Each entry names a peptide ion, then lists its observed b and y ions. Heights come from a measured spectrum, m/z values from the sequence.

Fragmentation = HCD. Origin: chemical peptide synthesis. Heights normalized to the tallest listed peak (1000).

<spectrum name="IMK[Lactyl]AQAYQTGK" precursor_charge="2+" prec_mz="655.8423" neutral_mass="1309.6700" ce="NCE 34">
<Mz>147.113 204.134 245.132 305.182 358.194 398.203 433.241 445.248 516.285 533.780 596.304 599.300 667.341 715.381 795.400 866.437 1066.553 1197.593</Mz>
<abundance>83 156 132 354 38 34 209 327 38 75 297 61 393 38 379 1000 585 125</abundance>
<ion>"y1" "y2" "b2" "y3" "b6^2+" "y7^2+" "y4" "b3" "b4" "y9^2+" "y5" "y10^2+" "y6" "b6" "y7" "y8" "y9" "y10"</ion>
</spectrum>

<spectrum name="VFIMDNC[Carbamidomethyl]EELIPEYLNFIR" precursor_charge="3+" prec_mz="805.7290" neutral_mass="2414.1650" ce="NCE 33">
<Mz>175.119 247.144 288.203 360.228 435.271 491.269 526.282 549.314 606.296 662.398 720.339 825.462 880.369 954.504 1009.412 1051.557 1138.454 1164.641 1251.538</Mz>
<abundance>140 97 19 51 20 14 164 77 15 66 17 237 24 164 27 1000 95 39 24</abundance>
<ion>"y1" "b2" "y2" "b3" "y3" "b4" "y8^2+" "y4" "b5" "y5" "b6" "y6" "b7" "y7" "b8" "y8" "b9" "y9" "b10"</ion>
</spectrum>

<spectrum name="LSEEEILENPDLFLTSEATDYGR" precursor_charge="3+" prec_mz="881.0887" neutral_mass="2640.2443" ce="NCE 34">
<Mz>175.119 201.123 232.140 330.166 395.204 459.209 510.231 588.251 611.278 682.315 701.335 811.358 814.419 898.390 943.462 999.438 1057.505 1112.522 1259.590 1269.584 1372.674 1382.669 1487.701 1584.754</Mz>
<abundance>196 116 94 47 588 67 168 274 290 521 264 319 58 688 117 1000 127 556 266 80 92 59 30 58</abundance>
<ion>"y1" "b2" "y2" "b3" "y3" "b4" "y4" "b5" "y5" "y6" "b6" "y7" "b7" "y8" "b8" "y9" "b9" "y10" "y11" "b11" "y12" "b12" "y13" "y14"</ion>
</spectrum>

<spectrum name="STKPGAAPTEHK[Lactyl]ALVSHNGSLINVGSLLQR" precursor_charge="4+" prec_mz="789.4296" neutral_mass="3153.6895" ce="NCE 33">
<Mz>175.119 189.087 317.182 416.262 616.378 639.328 652.669 673.399 681.680 710.383 754.421 772.468 795.084 797.937 886.510 939.531 946.846 999.595 1077.532 1078.558 1112.679 1192.122 1199.711 1256.732 1271.690 1370.775 1594.866</Mz>
<abundance>229 55 83 77 107 55 154 958 181 81 106 238 99 62 1000 66 346 533 116 96 134 83 76 309 233 198 74</abundance>
<ion>"y1" "b2" "b3" "y3" "y5" "b12^2+" "b19^3+" "y6" "b20^3+" "b8" "y14^2+" "y7" "b23^3+" "y15^2+" "y8" "y18^2+" "y27^3+" "y9" "b11" "b21^2+" "y10" "b23^2+" "y11" "y12" "y23^2+" "y13" "y15"</ion>
</spectrum>

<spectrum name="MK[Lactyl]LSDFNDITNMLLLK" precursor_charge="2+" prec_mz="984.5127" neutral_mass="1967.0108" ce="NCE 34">
<Mz>147.113 260.197 332.164 373.281 445.248 486.365 512.226 532.280 617.405 731.448 832.496 945.580 1023.445 1060.607 1174.650 1321.718 1436.745 1523.777 1636.861</Mz>
<abundance>108 157 1000 110 247 95 14 23 69 79 166 76 42 79 105 77 61 167 111</abundance>
<ion>"y1" "y2" "b2" "y3" "b3" "y4" "b8^2+" "b4" "y5" "y6" "y7" "y8" "b8" "y9" "y10" "y11" "y12" "y13" "y14"</ion>
</spectrum>

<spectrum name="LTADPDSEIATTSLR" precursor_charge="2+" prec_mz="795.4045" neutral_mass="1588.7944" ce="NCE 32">
<Mz>175.119 215.139 286.176 288.203 375.235 401.203 476.283 489.267 498.256 577.330 595.307 613.283 648.367 652.820 700.315 738.862 761.452 829.357 890.494 942.441 977.526 1013.479 1092.553 1189.606 1215.574 1304.633 1375.670 1476.718</Mz>
<abundance>134 588 16 28 58 289 90 8 19 164 395 48 434 50 18 5 298 23 111 8 254 7 184 1000 1 149 180 28</abundance>
<ion>"y1" "b2" "b3" "y2" "y3" "b4" "y4" "y9^2+" "b5" "y5" "y11^2+" "b6" "y6" "y12^2+" "b7" "y14^2+" "y7" "b8" "y8" "b9" "y9" "b10" "y10" "y11" "b12" "y12" "y13" "y14"</ion>
</spectrum>

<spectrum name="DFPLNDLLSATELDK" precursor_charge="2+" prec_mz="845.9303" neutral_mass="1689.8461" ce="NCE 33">
<Mz>147.113 262.140 263.103 360.155 375.224 473.239 504.266 605.314 676.351 714.883 763.383 815.393 876.467 928.477 989.551 1104.578 1218.621 1316.637 1331.705 1428.758</Mz>
<abundance>127 255 218 190 224 36 174 285 260 375 907 25 794 44 437 408 1000 15 310 246</abundance>
<ion>"y1" "y2" "b2" "b3" "y3" "b4" "y4" "y5" "y6" "y13^2+" "y7" "b7" "y8" "b8" "y9" "y10" "y11" "b12" "y12" "y13"</ion>
</spectrum>

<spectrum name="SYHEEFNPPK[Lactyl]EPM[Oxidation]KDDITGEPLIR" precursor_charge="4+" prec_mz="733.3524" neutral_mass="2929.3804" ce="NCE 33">
<Mz>175.119 249.674 288.203 388.162 393.229 401.287 454.183 498.340 502.709 517.204 627.382 628.846 643.000 646.247 651.293 675.350 684.404 702.364 715.815 750.890 764.341 785.452 793.315 815.411 898.536 907.358 915.469 948.457 963.996 1004.411 1012.522 1013.563 1016.933 1073.475 1101.464 1128.589 1256.684 1301.580 1430.622 1500.773</Mz>
<abundance>254 210 216 254 19 55 45 1000 39 224 129 38 37 360 40 299 780 35 16 217 21 904 331 29 207 793 75 51 292 50 167 198 95 22 26 179 76 17 57 77</abundance>
<ion>"y1" "y4^2+" "y2" "b3" "y7^2+" "y3" "b7^2+" "y4" "b8^2+" "b4" "y5" "y11^2+" "y16^3+" "b5" "b10^2+" "y17^3+" "y6" "y12^2+" "b11^2+" "y13^2+" "b12^2+" "y7" "b6" "y14^2+" "y8" "b7" "y15^2+" "y23^3+" "y16^2+" "b8" "y17^2+" "y9" "b16^2+" "b17^2+" "b9" "y10" "y11" "b10" "b11" "y13"</ion>
</spectrum>